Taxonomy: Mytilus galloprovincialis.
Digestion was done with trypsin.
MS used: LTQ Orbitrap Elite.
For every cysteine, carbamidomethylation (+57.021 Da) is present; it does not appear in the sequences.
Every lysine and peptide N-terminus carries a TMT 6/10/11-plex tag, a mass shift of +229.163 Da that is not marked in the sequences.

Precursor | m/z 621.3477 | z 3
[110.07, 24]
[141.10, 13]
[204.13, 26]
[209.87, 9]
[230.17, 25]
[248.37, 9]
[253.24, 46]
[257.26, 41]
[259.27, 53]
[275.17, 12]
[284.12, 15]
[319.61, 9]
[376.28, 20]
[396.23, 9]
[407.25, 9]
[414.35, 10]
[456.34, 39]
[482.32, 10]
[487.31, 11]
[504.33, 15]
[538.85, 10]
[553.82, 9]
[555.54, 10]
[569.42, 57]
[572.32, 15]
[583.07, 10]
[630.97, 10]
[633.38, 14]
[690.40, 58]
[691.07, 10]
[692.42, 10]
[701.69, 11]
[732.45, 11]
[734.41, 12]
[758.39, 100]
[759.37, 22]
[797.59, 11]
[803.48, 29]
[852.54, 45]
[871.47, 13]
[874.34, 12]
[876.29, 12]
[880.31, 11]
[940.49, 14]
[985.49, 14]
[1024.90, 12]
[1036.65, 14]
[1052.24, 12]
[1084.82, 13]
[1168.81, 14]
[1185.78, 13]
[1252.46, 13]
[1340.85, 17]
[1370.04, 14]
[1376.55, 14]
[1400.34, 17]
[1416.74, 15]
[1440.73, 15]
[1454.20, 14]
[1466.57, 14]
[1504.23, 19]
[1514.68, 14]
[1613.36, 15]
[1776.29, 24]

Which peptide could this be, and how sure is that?
DLNADLSTLGEQK
Assignment confidence: 0.99

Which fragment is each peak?
376.28 (y1), 504.33 (y2), 633.38 (y3), 690.40 (y4), 803.48 (y5), 572.32 (b3), 758.39 (b5), 871.47 (b6), 487.31 (y2-NH3), 940.49 (b7-H2O), 230.17 (tag ion)

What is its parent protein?
phosphoglucomutase (alpha-D-glucose-1,6-bisphosphate-dependent) (MGAL_10B086985, A0A8B6GQR1), residues 162 to 174.